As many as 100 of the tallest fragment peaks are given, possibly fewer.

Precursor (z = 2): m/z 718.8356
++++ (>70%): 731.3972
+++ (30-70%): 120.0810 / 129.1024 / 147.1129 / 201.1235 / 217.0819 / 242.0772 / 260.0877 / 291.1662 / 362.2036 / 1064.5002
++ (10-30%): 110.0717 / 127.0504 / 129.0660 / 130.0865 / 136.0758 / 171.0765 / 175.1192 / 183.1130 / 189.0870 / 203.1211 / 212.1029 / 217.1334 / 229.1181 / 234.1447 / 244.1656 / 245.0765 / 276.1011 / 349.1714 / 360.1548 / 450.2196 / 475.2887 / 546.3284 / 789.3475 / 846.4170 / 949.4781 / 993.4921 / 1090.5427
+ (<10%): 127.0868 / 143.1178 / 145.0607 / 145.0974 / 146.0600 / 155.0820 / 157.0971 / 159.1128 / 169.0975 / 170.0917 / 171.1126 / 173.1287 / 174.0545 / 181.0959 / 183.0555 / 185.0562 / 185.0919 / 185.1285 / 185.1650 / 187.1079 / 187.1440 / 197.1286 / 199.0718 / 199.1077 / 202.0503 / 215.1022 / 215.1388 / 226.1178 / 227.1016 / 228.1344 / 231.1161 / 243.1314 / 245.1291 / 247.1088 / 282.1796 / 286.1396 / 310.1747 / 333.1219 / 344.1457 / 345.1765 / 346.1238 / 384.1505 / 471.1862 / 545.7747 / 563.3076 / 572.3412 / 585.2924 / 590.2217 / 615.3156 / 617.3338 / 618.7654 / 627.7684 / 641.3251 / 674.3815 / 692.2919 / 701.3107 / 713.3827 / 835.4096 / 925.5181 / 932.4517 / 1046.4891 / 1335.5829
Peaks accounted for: 147.1129 y(1), 234.1447 y(2), 291.1662 y(3), 362.2036 y(4), 475.2887 y(5), 546.3284 y(6), 674.3815 y(7), 731.3972 y(8), 949.4781 y(9), 1064.5002 y(10), 145.0607 b(2), 260.0877 b(3), 129.1024 y(1)-18, 130.0865 y(1)-17, 345.1765 y(4)-17, 932.4517 y(9)-17, 1046.4891 y(10)-18, 127.0504 b(2)-18, 242.0772 b(3)-18, 344.1457 internal DLD
Best hit: GSDLDW[Dioxidation]GQALAGSK
Confidence in the match: very likely
Modified residues: dioxidation on W6
Elemental formula: C60H93N17O24
Calculated mass: 1435.6579 Da
Mass error: -0.9 ppm
Share of listed intensity explained: 38%
Bonds covered: 12 of 13
Neutral mass: 1435.657 Da
Residues whose order the peaks leave open: G1-S2

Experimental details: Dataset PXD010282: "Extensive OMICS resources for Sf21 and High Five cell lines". Organisms in this study: Spodoptera frugiperda and Trichoplusia ni. Conditions of this sample: strain: Sf21; material: cells; extract: tryptic peptides, high pH reversed-phase prefractionated; method: MaxQuant Andromeda peak list, HCD FTMS. The digestion used trypsin. Peaks come from MaxQuant's processed lists, in which most multiply charged fragments are given as 1+.